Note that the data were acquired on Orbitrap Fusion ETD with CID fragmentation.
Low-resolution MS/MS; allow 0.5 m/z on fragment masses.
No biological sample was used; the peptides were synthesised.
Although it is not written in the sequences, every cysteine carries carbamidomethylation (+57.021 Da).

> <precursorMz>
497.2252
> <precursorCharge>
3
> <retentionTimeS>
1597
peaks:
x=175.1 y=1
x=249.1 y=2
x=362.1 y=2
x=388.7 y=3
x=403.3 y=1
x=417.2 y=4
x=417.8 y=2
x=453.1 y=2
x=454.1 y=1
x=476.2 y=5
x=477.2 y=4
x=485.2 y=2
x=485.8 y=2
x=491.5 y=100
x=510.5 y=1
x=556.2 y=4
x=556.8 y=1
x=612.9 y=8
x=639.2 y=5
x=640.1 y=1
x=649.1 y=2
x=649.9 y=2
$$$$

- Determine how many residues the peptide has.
  Residue count: 11.

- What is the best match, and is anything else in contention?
  QHIDYGHWYDR (prob. 0.95)

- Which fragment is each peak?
  249.1,b2-NH3
388.7,y5++
476.2,b4-H2O
491.5,precursor-H2O+++
556.2,y8++
612.9,y9++